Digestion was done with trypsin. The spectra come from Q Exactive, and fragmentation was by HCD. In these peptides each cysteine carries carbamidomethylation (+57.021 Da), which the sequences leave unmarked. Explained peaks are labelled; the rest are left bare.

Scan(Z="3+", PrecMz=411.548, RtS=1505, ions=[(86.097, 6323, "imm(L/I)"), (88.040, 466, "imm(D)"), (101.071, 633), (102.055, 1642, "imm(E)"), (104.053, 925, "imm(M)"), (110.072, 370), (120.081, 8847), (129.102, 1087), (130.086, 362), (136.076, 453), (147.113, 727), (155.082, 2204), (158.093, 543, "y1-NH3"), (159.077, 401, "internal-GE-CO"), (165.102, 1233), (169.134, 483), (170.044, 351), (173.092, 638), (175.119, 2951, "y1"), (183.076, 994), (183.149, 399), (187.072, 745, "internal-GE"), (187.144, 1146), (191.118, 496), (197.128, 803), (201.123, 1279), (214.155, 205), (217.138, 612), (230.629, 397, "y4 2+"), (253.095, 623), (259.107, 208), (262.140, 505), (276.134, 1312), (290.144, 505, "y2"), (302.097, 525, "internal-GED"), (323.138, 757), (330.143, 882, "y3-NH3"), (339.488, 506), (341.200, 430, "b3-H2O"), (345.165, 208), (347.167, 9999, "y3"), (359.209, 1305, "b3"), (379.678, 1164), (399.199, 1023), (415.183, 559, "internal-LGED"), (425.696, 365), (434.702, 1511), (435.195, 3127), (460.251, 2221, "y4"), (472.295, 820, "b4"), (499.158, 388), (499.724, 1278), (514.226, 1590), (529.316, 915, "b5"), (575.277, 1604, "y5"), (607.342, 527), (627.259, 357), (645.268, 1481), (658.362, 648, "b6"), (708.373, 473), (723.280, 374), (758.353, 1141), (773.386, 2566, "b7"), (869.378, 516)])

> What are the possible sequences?
KMVLGEDIGDR
Certainty: secure
Another precursor seems to contribute: EAFQLMDHDK (3+), giving 147.113 y1, 262.140 y2, 399.199 y3, 514.226 y4, 645.268 y5, 758.353 y6